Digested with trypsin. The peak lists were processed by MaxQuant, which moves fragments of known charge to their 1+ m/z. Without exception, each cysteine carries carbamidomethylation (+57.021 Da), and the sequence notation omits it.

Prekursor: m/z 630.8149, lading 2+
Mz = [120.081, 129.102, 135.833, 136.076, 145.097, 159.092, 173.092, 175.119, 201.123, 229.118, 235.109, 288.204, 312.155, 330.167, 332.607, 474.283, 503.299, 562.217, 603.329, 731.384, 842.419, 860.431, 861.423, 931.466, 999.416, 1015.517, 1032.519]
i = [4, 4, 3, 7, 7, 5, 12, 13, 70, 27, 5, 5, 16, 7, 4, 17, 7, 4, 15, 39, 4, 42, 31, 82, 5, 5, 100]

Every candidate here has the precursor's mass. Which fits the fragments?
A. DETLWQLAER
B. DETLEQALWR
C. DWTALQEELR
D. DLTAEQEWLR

Answer: D, DLTAEQEWLR.

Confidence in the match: 0.99
Interpreted peaks:
internal-TA-CO	145.097
immonium W	159.092
internal-TA	173.092
y1	175.119
a2	201.123
b2	229.118
y2	288.204
b3-H2O	312.155
b3	330.167
y3	474.283
y4	603.329
y5	731.384
y6-H2O	842.419
y6	860.431
y7	931.466
y8	1032.519